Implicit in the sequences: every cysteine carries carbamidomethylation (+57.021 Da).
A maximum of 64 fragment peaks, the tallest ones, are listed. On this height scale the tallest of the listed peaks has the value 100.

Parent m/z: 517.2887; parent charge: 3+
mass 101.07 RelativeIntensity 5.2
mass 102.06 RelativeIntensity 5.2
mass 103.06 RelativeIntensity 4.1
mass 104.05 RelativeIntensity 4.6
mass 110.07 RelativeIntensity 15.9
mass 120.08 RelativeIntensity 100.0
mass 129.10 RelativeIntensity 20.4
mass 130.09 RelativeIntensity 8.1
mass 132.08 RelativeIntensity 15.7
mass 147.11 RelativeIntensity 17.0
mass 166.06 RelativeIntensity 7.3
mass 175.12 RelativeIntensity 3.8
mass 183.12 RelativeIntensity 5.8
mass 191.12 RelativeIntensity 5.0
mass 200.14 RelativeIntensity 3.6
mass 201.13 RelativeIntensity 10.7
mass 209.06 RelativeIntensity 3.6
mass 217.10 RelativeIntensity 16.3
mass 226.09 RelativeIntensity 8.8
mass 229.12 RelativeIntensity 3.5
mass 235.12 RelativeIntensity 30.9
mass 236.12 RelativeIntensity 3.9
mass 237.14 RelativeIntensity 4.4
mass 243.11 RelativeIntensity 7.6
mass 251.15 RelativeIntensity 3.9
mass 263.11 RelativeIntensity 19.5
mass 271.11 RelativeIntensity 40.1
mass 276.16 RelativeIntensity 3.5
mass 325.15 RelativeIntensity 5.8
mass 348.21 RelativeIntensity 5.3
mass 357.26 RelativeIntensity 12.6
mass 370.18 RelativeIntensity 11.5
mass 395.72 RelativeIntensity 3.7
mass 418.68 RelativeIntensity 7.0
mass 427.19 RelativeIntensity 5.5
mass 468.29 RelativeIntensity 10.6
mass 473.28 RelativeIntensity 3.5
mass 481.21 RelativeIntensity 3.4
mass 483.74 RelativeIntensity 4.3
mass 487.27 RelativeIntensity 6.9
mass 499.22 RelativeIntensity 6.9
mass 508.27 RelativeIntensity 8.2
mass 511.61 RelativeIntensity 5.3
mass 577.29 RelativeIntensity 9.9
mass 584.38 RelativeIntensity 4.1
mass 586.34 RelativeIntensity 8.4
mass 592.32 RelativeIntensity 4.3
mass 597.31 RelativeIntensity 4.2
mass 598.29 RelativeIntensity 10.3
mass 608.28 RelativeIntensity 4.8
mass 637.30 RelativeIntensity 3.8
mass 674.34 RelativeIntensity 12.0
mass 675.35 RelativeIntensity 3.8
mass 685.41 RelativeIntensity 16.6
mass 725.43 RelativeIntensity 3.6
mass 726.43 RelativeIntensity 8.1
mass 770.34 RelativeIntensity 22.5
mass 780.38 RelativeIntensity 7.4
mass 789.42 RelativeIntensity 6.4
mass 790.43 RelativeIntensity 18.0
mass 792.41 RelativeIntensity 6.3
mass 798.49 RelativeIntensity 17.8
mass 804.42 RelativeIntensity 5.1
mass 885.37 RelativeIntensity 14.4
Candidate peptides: {"KEVHEDDLVQPLK": "highly likely, 90%"}
Modified residues: none
Formula: C68H112N18O23
Calculated mass: 1548.8148 Da
Bond coverage: 5 of 12
Order not fixed by the main ion series: K1-V3, H4-D7, V9-Q10, P11-L12
Marked peaks:
129.10 y1-H2O
147.11 y1
110.07 immonium H
357.26 y3
468.29 y4-NH3
130.09 y1-NH3
418.68 b7-NH3++
427.19 b7++
511.61 prec-NH3+++
101.07 immonium Q
102.06 immonium E
483.74 b8++
597.31 y10++
584.38 y5

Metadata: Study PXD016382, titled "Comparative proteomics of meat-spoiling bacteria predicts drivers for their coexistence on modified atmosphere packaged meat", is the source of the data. Experimental condition: material: bacterial cells; medium: meat simulation medium; time: exponential growth phase. enzyme=trypsin. The mass spectrometer used was Q Exactive HF-X, with HCD as the fragmentation method.